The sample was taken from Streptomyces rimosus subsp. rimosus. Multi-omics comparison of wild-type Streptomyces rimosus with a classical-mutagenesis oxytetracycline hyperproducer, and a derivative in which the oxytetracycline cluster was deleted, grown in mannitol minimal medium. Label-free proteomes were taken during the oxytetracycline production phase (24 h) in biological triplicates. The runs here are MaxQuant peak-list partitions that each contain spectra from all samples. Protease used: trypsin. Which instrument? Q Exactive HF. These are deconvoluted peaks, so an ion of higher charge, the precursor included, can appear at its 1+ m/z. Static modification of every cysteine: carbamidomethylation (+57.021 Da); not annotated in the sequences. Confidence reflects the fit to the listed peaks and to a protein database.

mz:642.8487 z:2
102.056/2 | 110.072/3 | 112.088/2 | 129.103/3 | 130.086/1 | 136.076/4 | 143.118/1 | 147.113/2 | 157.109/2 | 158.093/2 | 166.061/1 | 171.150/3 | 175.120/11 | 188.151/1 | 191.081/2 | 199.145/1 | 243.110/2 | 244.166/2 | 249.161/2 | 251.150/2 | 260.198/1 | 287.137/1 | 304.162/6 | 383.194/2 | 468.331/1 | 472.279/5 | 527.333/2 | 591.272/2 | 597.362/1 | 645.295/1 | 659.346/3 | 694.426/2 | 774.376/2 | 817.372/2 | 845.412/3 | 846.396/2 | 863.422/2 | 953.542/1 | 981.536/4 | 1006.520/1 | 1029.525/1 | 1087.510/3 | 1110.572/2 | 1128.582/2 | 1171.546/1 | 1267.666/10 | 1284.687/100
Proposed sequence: RVVLPEGTEER
How sure: 99%
Mods: none; Molecular formula: C54H93N17O19; Mass error: -0.4 ppm; From protein: Phosphate acetyltransferase (pta, A0ABY3YY03); Species: Streptomyces rimosus; Observed mass: 1283.683 Da; Residues the ladder does not order: V3-L4, P5-E6, G7-E9
Fragment ions: 102.056 [Imm-E]; 112.088 [Imm-R-NH3]; 157.109 [y1-H2O]; 158.093 [y1-NH3]; 175.120 [y1]; 287.137 [y2-NH3]; 304.162 [y2]; 468.331 [b4]; 591.272 [y5]; 694.426 [b6]; 817.372 [y7]; 953.542 [a9]; 981.536 [b9]; 1029.525 [y9]; 1110.572 [b10]; 1128.582 [y10]; 1284.687 [precursor]